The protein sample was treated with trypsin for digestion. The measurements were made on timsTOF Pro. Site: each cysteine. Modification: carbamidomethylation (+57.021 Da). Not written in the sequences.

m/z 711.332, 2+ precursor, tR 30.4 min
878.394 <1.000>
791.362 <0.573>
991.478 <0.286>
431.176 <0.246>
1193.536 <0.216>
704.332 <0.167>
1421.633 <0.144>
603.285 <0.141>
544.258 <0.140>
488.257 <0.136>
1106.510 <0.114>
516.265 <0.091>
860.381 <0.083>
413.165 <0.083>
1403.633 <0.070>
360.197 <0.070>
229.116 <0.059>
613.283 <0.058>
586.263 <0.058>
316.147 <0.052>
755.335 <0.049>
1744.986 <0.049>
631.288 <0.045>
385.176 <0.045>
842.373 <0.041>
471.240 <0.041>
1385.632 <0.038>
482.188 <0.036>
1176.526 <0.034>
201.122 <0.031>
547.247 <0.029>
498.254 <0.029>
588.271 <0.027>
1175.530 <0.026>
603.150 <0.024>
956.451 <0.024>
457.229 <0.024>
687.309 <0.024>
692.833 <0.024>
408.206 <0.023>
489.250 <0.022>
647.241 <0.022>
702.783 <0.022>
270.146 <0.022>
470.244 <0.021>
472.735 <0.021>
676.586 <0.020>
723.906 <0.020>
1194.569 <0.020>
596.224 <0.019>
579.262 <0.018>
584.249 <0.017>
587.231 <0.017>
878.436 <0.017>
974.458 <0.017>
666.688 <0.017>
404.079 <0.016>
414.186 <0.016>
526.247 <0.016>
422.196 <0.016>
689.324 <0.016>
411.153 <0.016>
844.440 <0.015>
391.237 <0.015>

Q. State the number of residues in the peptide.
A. It contains 13 residues.

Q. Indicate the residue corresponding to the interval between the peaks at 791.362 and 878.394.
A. Observed difference: 87.032. Matching residue: serine (S). Residue mass: 87.032.

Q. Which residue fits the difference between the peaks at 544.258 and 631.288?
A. Taking the difference yields 87.030, in agreement with serine (S), residue mass 87.032.

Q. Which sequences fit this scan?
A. DLSDLSSTDQGQR
Est. probability: 99%

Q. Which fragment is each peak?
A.
m/z 360.197: y3
m/z 488.257: y4
m/z 603.285: y5
m/z 704.332: y6
m/z 791.362: y7
m/z 878.394: y8
m/z 991.478: y9
m/z 1106.510: y10
m/z 1193.536: y11
m/z 229.116: b2
m/z 316.147: b3
m/z 431.176: b4
m/z 544.258: b5
m/z 631.288: b6
m/z 470.244: y4-H2O
m/z 586.263: y5-NH3
m/z 687.309: y6-NH3
m/z 860.381: y8-H2O
m/z 974.458: y9-NH3
m/z 1175.530: y11-H2O
m/z 1176.526: y11-NH3
m/z 588.271: y11-H2O++
m/z 413.165: b4-H2O
m/z 526.247: b5-H2O
m/z 613.283: b6-H2O
m/z 201.122: a2
m/z 516.265: a5

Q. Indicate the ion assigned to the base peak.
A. Peak m/z 878.394 -> y8: the last 8 residues (SSTDQGQR), charge 1+.

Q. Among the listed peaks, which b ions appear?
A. b2, b3, b4, b5 and b6.

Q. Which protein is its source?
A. Apolipoprotein B (APOB, A0A673Z788, Salmo trutta), residues 319 to 331.